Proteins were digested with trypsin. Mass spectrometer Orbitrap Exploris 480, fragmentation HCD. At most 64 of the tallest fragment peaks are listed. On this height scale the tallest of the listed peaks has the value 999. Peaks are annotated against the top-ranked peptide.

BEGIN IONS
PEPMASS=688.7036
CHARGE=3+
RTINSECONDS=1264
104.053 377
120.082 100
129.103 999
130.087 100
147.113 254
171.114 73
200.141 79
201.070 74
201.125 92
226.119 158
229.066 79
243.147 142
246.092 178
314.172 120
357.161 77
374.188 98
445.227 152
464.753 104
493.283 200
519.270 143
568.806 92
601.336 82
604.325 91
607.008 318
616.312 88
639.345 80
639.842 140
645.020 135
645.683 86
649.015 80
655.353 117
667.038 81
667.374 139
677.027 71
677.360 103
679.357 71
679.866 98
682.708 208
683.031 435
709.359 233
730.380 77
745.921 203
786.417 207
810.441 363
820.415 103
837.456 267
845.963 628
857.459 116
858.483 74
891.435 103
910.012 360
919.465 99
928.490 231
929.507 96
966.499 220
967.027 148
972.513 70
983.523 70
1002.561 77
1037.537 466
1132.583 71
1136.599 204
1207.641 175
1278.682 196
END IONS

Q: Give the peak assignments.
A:
104.053  imm(M)
129.103  y1-H2O
130.087  y1-NH3
147.113  y1
171.114  int(VA)
200.141  int(KA)
229.066  b2-NH3
243.147  int(NK)
246.092  b2
314.172  int(AEL)
357.161  b3-NH3
374.188  b3
445.227  b4
464.753  b9++
493.283  y4
519.270  y9++
568.806  y10++
604.325  y11++
607.008  y17+++
639.842  y12++
645.020  y18+++
682.708  prec-H2O+++
683.031  prec-NH3+++
709.359  y6
745.921  y14++
786.417  b7
810.441  y15++
837.456  y7
845.963  y16++
857.459  b8
910.012  y17++
928.490  b9
966.499  y8
967.027  y18++
1037.537  y9
1136.599  y10
1207.641  y11
1278.682  y12

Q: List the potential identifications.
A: MNKAELVAAVAEKTDMSKK
Probability: 99%
Runners-up: none